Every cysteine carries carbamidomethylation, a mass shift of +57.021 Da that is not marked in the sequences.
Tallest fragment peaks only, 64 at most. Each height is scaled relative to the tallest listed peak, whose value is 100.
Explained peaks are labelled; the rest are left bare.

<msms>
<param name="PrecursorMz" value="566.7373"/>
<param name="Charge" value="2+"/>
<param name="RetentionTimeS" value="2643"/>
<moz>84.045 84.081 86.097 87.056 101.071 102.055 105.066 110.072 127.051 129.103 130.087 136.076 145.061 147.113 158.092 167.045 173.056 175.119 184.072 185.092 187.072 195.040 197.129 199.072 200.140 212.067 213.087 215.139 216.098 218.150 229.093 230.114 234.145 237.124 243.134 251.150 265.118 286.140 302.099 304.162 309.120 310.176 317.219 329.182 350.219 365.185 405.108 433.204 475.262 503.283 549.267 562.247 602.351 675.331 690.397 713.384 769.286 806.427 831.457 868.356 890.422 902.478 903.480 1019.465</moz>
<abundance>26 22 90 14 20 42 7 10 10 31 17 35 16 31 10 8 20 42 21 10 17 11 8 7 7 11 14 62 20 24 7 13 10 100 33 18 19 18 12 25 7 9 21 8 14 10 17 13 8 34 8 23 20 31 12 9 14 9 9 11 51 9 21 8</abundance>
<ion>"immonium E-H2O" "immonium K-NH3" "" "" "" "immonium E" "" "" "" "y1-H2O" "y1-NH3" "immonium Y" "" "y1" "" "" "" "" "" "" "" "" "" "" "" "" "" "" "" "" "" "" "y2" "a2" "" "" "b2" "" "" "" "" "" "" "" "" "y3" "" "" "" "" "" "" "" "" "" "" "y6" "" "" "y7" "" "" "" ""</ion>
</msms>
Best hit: TYVCEDMSK 99%
Elemental formula: C46H73N11O18S2 | Share of listed intensity explained: 28% | Cleavages seen: 5 of 8 | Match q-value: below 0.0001 | Precursor neutral mass: 1131.460 Da
Probably mixed in: LESQLEEER [z=2] - y1 175.119, b2 243.134, y2 304.162, y3 433.204, y4 562.247, y5 675.331, y7 890.422, y8 1019.465

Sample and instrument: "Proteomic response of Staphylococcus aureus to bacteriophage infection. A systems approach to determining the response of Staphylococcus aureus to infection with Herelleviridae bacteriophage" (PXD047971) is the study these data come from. This one is from Staphylococcus aureus. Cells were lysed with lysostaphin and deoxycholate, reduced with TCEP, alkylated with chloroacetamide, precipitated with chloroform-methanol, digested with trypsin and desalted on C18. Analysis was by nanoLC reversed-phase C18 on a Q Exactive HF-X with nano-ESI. Conditions of this sample: strain: SA191REV (sequence type 239); material: cells; medium: LB. Digestion protease: trypsin.